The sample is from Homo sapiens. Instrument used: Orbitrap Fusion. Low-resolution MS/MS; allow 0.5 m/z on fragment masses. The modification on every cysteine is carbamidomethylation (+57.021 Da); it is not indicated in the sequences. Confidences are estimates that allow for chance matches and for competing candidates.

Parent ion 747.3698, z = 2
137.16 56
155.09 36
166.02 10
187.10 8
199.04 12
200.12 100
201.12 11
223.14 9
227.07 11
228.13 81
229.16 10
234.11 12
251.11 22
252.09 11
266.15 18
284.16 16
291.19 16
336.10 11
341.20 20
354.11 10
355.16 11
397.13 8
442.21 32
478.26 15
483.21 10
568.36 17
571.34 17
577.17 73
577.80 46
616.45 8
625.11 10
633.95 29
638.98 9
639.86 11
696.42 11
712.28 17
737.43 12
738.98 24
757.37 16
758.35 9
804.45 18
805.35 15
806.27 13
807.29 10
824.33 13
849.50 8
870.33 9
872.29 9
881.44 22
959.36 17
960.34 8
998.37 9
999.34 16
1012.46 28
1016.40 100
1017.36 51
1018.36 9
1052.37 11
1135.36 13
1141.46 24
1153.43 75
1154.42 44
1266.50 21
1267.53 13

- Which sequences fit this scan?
  NIIHGSDSVESAEK(+8.01)
Confidence: 99%
Other possibilities: none close

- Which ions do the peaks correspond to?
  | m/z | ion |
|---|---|
| 137.16 | y1-H2O |
| 155.09 | y1 |
| 200.12 | a2 |
| 228.13 | b2 |
| 266.15 | y2-H2O |
| 284.16 | y2 |
| 341.20 | b3 |
| 355.16 | y3 |
| 442.21 | y4 |
| 478.26 | b4 |
| 571.34 | y5 |
| 577.17 | y11^2 |
| 633.95 | y12^2 |
| 737.43 | b7 |
| 757.37 | y7 |
| 758.35 | y7+i |
| 824.33 | b8 |
| 872.29 | y8 |
| 959.36 | y9 |
| 960.34 | y9+i |
| 998.37 | y10-H2O |
| 1016.40 | y10 |
| 1017.36 | y10+i |
| 1052.37 | b10 |
| 1153.43 | y11 |
| 1154.42 | y11+i |
| 1266.50 | y12 |
| 1267.53 | y12+i |

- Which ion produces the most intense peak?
  The peak at m/z 1016.40 is the ion y10, which here means the last 10 residues (GSDSVESAEK), charge 1+.